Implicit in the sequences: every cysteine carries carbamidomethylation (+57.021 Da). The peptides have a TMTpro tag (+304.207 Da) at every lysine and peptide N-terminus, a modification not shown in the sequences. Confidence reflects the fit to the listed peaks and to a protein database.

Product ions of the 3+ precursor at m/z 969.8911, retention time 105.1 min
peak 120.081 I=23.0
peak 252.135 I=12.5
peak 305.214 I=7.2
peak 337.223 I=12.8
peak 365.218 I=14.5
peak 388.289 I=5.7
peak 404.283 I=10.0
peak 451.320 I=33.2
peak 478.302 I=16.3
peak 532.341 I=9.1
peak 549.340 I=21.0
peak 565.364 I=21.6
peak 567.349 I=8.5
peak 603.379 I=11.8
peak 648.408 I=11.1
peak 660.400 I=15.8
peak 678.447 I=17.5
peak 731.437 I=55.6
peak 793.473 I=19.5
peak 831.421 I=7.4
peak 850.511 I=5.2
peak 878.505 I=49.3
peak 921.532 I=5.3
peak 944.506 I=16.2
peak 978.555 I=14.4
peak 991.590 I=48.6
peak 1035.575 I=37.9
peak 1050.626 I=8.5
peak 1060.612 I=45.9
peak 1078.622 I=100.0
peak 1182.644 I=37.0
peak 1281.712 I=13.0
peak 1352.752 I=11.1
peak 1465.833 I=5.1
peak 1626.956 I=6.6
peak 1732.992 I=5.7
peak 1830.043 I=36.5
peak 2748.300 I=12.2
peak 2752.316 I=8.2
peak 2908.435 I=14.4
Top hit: VGAAGAFLSPPGLLAVFGGQDLNK 0.99
Mods: only the fixed ones; Formula: C122[13C]14H217N29[15N]4O36; Theoretical neutral mass: 2906.6515 Da; Matched intensity: 88%; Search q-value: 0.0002; Protein: Multiple epidermal growth factor-like domains protein 8 (Megf8, Q9QYP0); Order not shown by the fragments: G2-A3, P11-L13
Assigned peaks: imm F 120.081 | PPG internal 252.135 | cleaved tag 305.214 | PPGL internal 365.218 | b_1 404.283 | y_1 451.320 | PPGLL internal 478.302 | b_3 532.341 | PPGLLA internal 549.340 | y_2 565.364 | b_4 603.379 | b_5 660.400 | y_3 678.447 | b_6 731.437 | y_4 793.473 | a_7 850.511 | b_7 878.505 | y_5 921.532 | y_6 978.555 | b_8 991.590 | y_7 1035.575 | a_9 1050.626 | b_9-18 1060.612 | b_9 1078.622 | y_8 1182.644 | y_9 1281.712 | y_10 1352.752 | y_11 1465.833 | b_15 1626.956 | y_14 1732.992 | y_15 1830.043

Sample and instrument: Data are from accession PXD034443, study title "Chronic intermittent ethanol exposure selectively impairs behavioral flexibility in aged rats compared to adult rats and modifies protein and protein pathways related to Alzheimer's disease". The sample originates from Rattus norvegicus. Sample details: material: hippocampus; time: aged (70 weeks old at start); tmt mix: ethanol gavage and water gavage rats; fraction: 1. For digestion, trypsin was used. Spectra from Q Exactive HF.